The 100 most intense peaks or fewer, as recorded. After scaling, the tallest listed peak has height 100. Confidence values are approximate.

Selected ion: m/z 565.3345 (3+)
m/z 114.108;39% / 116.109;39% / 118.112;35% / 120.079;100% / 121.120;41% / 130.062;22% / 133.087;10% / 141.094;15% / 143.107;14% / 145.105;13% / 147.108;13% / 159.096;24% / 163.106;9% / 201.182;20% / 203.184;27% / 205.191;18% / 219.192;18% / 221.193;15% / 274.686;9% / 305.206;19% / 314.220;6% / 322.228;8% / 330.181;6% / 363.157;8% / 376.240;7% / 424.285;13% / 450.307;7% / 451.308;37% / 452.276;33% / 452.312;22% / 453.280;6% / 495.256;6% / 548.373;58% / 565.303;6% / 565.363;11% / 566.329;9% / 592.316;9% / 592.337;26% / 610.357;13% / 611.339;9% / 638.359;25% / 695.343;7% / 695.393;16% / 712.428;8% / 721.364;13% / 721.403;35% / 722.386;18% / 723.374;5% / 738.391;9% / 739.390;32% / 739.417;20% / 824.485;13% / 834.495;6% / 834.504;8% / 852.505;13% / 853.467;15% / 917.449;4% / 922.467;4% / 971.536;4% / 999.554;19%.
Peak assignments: 451.308 (y1 +K[+304.2054]); 548.373 (y2 +P); 274.686 (y2^2+); 452.276 (b1 +[+304.2054]-F); 638.359 (b2 +W); 739.417 (b3 +T); 852.505 (b4 +L); 999.554 (b5 +F); 721.403 (b3-18); 834.495 (b4-18); 424.285 (a1); 610.357 (a2); 114.108 (reporter); 116.109 (reporter); 118.112 (reporter); 121.120 (reporter); 452.312 (y1 isotope); 453.280 (b1 isotope)
Proposed peptide: [+304.2054]-FWTLFFPK[+304.2054]
Posterior probability: 99%
Not ruled out: none
Modified residues: an iTRAQ 8-plex tag on the N-terminus and an iTRAQ 8-plex tag on K8
Elemental formula: C73[13C]14H124N16[15N]2O16
Calculated monoisotopic mass: 1692.9853 Da
Error: -2.1 ppm
Matched intensity: 43%
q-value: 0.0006
Source protein: Cholinesterase (BCHE, O62760)
Protein's organism: Felis catus
Precursor neutral mass: 1692.982 Da
Order taken from the database: none

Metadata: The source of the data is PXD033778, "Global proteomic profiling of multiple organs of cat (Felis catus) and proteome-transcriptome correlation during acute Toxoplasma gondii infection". The specimen is from Felis catus. Conditions of this sample: time: 7 days post-infection. The enzyme used for digestion was trypsin. Mass spectrometer used: TripleTOF 5600.